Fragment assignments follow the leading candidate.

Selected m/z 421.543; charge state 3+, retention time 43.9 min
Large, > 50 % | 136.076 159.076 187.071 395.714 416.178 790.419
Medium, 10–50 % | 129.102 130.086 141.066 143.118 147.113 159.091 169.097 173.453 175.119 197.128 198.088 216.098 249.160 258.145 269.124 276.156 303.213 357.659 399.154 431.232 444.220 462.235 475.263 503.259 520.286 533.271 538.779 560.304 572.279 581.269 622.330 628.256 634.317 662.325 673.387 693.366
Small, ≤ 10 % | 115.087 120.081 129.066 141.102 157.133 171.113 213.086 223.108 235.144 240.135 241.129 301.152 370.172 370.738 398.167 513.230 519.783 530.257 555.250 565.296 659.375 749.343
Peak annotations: imm F (120.081) | internal-AG (129.066) | y1-H2O (129.102) | y1-NH3 (130.086) | internal-AP-CO (141.102) | y1 (147.113) | a2 (159.076) | internal-AP (169.097) | b2 (187.071) | internal-AGS-H2O (198.088) | internal-AGS (216.098) | internal-APA (240.135) | y2 (303.213) | y7++ (395.714) | y8++ (431.232) | y4 (475.263) | y10++ (503.259) | y11++ (538.779) | y12-H2O++ (565.296) | y5 (622.330) | y6 (693.366) | y7 (790.419)
Leading candidate: DAAGSAPAFGDRK
How sure: confident
PTMs: none
Chemical formula: C53H83N17O19
Theoretical neutral mass: 1261.6051 Da
Species: [Clostridium] asparagiforme
Precursor neutral mass: 1261.607 Da

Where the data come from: Recorded for this sample: material: cell lysate; treatment: vehicle (DMSO); time: 4 h. The peptides come from proteins digested with trypsin. The peptides were measured on Orbitrap Fusion.